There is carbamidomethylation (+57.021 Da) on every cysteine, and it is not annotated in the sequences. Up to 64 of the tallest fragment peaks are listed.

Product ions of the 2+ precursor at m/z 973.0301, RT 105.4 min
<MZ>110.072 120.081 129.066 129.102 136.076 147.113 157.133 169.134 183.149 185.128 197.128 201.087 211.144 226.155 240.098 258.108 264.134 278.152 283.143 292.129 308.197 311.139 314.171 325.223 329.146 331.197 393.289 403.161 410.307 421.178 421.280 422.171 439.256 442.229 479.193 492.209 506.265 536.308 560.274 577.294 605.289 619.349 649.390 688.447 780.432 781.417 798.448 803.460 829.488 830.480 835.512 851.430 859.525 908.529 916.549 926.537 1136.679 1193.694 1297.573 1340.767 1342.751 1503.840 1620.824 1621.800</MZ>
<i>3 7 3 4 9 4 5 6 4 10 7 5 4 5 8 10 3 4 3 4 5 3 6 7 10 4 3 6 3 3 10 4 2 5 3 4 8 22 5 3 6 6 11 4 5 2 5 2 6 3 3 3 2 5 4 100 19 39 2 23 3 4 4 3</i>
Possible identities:
- LAEQYFGPLPPLIDIMK 99%
Mass error: +1.3 ppm | Intensity explained: 78% | Bond coverage: 12 of 16 | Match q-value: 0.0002 | Protein match: UDP-glucuronosyltransferase 1-3 (LOC413043, A0A7M7MKM0) | Protein positions: 228-244 | Neutral mass: 1944.046 Da
Identified fragments:
  120.081 imm(F)
  129.102 y1-H2O+
  136.076 imm(Y)
  147.113 y1+
  157.133 a2+
  183.149 internal PL-CO
  185.128 b2+
  201.087 internal AE
  211.144 internal PL
  240.098 internal EQ-H2O
  258.108 internal EQ
  264.134 internal QY-CO
  278.152 y2+
  283.143 internal YF-CO
  292.129 internal QY
  308.197 internal PLP
  311.139 internal YF
  314.171 b3+
  329.146 internal AEQ
  421.280 internal LPPL
  439.256 internal PLID
  442.229 b4+
  492.209 internal AEQY
  506.265 y4+
  536.308 internal PPLID
  577.294 a5+
  605.289 b5+
  619.349 y5+
  649.390 internal PPLIDI
  829.488 y7+
  908.529 y8-H2O+
  926.537 y8+
  1136.679 y10+
  1193.694 y11+
  1340.767 y12+
  1503.840 y13+

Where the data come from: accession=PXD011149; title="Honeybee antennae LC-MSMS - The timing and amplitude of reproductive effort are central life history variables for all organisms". The material is from Apis mellifera. Digestion was done with trypsin. Spectra were acquired on Q Exactive.